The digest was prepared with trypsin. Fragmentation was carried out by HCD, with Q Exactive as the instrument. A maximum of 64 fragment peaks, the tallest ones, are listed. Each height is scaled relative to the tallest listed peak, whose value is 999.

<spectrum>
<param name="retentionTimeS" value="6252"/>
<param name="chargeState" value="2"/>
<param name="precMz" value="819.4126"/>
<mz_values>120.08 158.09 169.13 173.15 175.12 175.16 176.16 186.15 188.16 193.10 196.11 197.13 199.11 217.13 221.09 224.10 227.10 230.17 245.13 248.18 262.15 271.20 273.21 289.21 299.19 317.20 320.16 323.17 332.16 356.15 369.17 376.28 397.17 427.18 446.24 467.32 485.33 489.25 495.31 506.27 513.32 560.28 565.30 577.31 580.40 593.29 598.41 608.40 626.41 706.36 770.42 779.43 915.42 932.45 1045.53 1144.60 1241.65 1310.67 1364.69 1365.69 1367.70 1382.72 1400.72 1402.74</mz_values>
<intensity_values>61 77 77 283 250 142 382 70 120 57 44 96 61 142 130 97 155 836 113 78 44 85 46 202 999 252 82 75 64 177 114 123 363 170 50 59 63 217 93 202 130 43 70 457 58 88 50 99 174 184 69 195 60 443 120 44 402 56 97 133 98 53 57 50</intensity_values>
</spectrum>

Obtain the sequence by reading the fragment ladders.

With m/z 819.4126 and charge 2+, the precursor has a neutral mass of 1636.811 Da.

y ladder, read from the C-terminal end, beginning with water plus a proton (19.018):
y1 175.12: +156.10 = R
y2 262.15: +87.03 = S
y4 506.27: +244.12 = possibly F + P, or L/I + M
y5 577.31: +71.04 = A
y6 706.36: +129.05 = E
y8 932.45: +226.09 = possibly E + P
y9 1045.53: +113.08 = L/I
y10 1144.60: +99.07 = V
y11 1241.65: +97.05 = P
MH+ minus the last y ion: 396.17 = S(+79.97) with the terminal +229.16

The b ions, taken from the N-terminus, build up from a proton (1.007):
b1 397.17: +396.16 = S(+79.97) with the terminal +229.16
b3 593.29: +196.12 = possibly P + V

From these steps alone: (tmt)-S(ph)PVL[226.09 Da]EA[244.12 Da]SR. L = Leu or Ile.

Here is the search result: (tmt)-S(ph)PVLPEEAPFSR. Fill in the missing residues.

226.09: PE, 226.095 by calculation
244.12: PF, 244.121 by calculation
Calculated mass 1636.806 Da; observed 1636.811 Da.

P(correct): 0.99
Peaks accounted for: y(1)+ +R 175.12, y(2)+ +S 262.15, y(4)+ +PF 506.27, y(5)+ +A 577.31, y(6)+ +E 706.36, y(8)+ +PE 932.45, y(9)+ +L 1045.53, y(10)+ +V 1144.60, y(11)+ +P 1241.65, b(1)+ +(tmt)-S(ph) 397.17, b(3)+ +PV 593.29, y(1)-NH3+ 158.09, y(2)-NH3+ 245.13, y(4)-NH3+ 489.25, y(5)-NH3+ 560.28, y(8)-NH3+ 915.42, b(3)-H3PO4+ 495.31, b(4)-H3PO4+ 608.40, a(1)+ 369.17, a(3)+ 565.30, parent-H3PO4++ 770.42, int. PFS 332.16, int. PEE 356.15, int. PEEA 427.18, imm(F) 120.08, tag ion 230.17